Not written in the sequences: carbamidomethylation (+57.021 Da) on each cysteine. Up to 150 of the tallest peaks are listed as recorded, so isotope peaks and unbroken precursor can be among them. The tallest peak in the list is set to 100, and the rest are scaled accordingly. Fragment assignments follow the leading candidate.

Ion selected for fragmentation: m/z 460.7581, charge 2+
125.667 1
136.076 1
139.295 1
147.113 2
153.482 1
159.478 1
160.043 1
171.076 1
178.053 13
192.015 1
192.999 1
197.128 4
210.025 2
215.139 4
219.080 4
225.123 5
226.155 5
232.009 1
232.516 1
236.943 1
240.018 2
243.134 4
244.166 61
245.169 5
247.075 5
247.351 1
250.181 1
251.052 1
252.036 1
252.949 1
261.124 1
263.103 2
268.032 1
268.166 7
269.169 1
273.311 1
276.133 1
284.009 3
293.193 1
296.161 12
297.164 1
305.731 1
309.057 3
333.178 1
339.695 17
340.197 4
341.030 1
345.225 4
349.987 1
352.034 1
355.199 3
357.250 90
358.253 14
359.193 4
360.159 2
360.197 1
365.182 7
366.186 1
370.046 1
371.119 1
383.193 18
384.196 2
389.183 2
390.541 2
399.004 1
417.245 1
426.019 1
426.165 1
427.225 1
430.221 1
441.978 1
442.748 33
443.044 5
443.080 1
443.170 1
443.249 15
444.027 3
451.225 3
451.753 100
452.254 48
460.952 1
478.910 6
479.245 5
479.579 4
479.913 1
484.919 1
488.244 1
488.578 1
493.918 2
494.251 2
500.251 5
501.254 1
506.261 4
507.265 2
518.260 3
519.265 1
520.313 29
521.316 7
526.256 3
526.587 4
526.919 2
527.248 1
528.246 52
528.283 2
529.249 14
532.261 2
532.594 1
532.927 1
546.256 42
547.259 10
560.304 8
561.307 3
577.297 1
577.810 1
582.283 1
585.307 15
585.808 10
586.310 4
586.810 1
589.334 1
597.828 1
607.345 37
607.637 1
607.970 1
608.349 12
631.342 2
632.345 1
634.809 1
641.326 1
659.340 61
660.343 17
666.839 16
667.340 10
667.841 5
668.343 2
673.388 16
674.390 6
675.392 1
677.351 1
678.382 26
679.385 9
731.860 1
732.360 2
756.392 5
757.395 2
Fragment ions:
mz,ion
136.076,immonium Y
147.113,y1
215.139,a2
225.123,b2-H2O
226.155,y2-H2O
243.134,b2
244.166,y2
245.169,y2 isotope
296.161,b3-H2O
297.164,b3-H2O isotope
339.695,y6 2+
340.197,y6 2+ isotope
357.250,y3
358.253,y3 isotope
383.193,b4-H2O
384.196,b4-H2O isotope
451.753,prec-H2O 2+
452.254,prec-H2O 2+ isotope
520.313,y4
521.316,y4 isotope
546.256,b5-H2O
547.259,b5-H2O isotope
589.334,y5-H2O
607.345,y5
608.349,y5 isotope
659.340,b6-H2O
660.343,b6-H2O isotope
677.351,b6
678.382,y6
679.385,y6 isotope
756.392,b7-H2O
757.395,b7-H2O isotope
Peptide call: ELASYLPK
Match confidence: 0.99
Modifications: none; Calculated mass: 919.5015 Da; Error: +0.2 ppm; Intensity explained: 63%; From protein: Probable glycine dehydrogenase (decarboxylating) subunit 2 (gcvPB, P64219); Protein's organism: Staphylococcus aureus; Neutral mass: 919.502 Da; Stretches of unproven order: E1-L2

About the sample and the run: The analysed material came from Staphylococcus aureus. Conditions of this sample: strain: USA300 JE2; material: cells; medium: tryptic soy agar with 100 mM MgCl2; time: 24 h growth; extract: streptavidin enrichment of probe-labelled proteins. The peptides come from proteins digested with trypsin. Mass spectrometer: LTQ Orbitrap. Fragmentation method: CID.